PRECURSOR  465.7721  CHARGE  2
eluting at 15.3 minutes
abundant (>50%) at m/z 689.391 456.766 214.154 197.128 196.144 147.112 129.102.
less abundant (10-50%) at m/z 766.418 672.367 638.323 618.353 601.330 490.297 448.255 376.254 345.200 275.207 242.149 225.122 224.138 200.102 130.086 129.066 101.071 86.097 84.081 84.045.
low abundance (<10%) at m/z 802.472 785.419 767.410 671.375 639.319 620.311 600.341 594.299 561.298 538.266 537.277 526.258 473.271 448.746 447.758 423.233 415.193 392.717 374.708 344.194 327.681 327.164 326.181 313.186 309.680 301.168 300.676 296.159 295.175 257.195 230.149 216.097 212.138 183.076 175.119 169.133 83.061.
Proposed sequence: QIAQNTKK
Estimated confidence: 0.99
Modified residues: none
Calculated mass: 929.5294 Da
Error: +0.2 ppm
Bond coverage: 7 of 7
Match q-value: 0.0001
Order not shown by the fragments: none
Peak annotations: 84.05 = immonium Q-NH3 | 84.08 = immonium K-NH3 | 86.10 = immonium L/I | 101.07 = a1 | 129.10 = y1-H2O | 130.09 = y1-NH3 | 147.11 = y1 | 200.10 = internal AQ | 212.14 = internal TK-H2O | 214.15 = a2 | 216.10 = internal NT | 224.14 = b2-H2O | 225.12 = b2-NH3 | 230.15 = internal TK | 242.15 = b2 | 257.20 = y2-H2O | 275.21 = y2 | 295.18 = b3-H2O | 296.16 = b3-NH3 | 300.68 = y5-H2O^2 | 301.17 = y5-NH3^2 | 309.68 = y5^2 | 313.19 = b3 | 326.18 = internal NTK-H2O | 344.19 = internal NTK | 345.20 = y6^2 | 376.25 = y3 | 392.72 = b7^2 | 415.19 = internal AQNT | 423.23 = b4-H2O | 456.77 = precursor-H2O^2 | 473.27 = y4-NH3 | 490.30 = y4 | 537.28 = b5-H2O | 600.34 = y5-H2O | 601.33 = y5-NH3 | 618.35 = y5 | 638.32 = b6-H2O | 671.38 = y6-H2O | 672.37 = y6-NH3 | 689.39 = y6 | 766.42 = b7-H2O | 802.47 = y7

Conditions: This one is from Mus musculus. The proteins had been digested by trypsin. Instrument: Q Exactive Plus.